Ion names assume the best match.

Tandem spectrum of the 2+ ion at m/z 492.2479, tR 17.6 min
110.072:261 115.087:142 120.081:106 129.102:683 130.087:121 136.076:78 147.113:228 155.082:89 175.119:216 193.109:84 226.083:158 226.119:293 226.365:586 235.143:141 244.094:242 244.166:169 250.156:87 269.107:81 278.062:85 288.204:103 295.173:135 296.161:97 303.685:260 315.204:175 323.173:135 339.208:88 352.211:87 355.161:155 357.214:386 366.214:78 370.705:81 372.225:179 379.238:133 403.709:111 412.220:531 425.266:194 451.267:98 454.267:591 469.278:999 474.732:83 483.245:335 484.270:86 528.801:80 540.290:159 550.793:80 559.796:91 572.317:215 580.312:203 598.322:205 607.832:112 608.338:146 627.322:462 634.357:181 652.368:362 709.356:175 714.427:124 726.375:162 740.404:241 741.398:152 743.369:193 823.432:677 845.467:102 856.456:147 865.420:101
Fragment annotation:
110.072,immonium H
175.119,y1
226.083,b2-H2O
244.094,b2
288.204,y2
370.705,y6^2+
425.266,y3
483.245,precursor-H2O^2+
540.290,y4
627.322,y5
740.404,y6
Top hit: ENLSDHLR [confident]
Calculated mass: 982.4832 Da; Bond coverage: 6 of 7; Protein's organism: Homo sapiens; Stretches of unproven order: E1-N2
Likely also present: KVEPPTPQEPGPAK, charge 3, m/z 492.27; its peaks: y1 147.113, y3 315.204, b3 357.214, y4 372.225, b4 454.267, y5 469.278, y6 598.322, b6 652.368, y7 726.375, y8 823.432

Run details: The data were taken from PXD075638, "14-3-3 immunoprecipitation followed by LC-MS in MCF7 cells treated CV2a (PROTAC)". Species sampled: Homo sapiens. Pan-14-3-3 antibody immunoprecipitation from 1 mg lysate on protein A/G magnetic beads, on-bead trypsin digestion, C18 desalting; nanoLC C18 50 cm, 68 min gradient, Orbitrap Exploris 480, DDA HCD positive mode. Conditions of this sample: strain: MCF7; material: cells; extract: pan-14-3-3 immunoprecipitation. The protease here was trypsin. Recorded with HCD fragmentation (instrument: Orbitrap Exploris 480).